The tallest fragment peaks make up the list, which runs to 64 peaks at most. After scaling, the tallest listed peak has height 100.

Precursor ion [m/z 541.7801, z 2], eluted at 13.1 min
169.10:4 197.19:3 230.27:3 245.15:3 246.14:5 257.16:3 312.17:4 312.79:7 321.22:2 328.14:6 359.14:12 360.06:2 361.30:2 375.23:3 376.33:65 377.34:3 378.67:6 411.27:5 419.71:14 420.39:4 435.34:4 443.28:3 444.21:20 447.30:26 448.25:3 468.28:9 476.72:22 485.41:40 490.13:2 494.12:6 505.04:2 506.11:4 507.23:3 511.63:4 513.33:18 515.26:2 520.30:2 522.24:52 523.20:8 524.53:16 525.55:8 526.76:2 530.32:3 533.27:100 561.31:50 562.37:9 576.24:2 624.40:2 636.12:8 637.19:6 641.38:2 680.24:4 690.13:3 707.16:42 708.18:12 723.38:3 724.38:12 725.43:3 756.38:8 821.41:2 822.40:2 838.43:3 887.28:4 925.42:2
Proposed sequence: [+42.0106]-AMNYNAK[+229.1629]
Certainty: high, 99%
Elemental formula: C44[13C]4H76N11[15N]O14S | Intensity explained: 52% | Protein's organism: Homo sapiens | Measured neutral mass: 1081.546 Da | Residues the ladder does not order: none
Fragment matches: 376.33 is y1, 447.30 is y2, 561.31 is y3, 724.38 is y4, 838.43 is y5, 419.71 is y5++, 485.41 is y6++, 245.15 is b2, 359.14 is b3, 522.24 is b4, 707.16 is b6, 821.41 is y5-NH3, 360.06 is b3 M+1, 377.34 is y1 M+1, 448.25 is y2 M+1, 523.20 is b4 M+1, 562.37 is y3 M+1, 708.18 is b6 M+1, 725.43 is y4 M+1

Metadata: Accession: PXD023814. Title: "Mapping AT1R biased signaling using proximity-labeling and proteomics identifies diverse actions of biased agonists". The origin of the sample is Homo sapiens. Recorded for this sample: material: cells (streptavidin-enriched proximity-labeled proteins); genotype: doxycycline-inducible AT1R-APEX overexpression; extract: biotin-streptavidin enrichment; method: TMT multiplexed labeling, Orbitrap. The digesting enzyme was trypsin. The method of fragmentation was CID. Expect fragment mass errors of up to 0.5 m/z.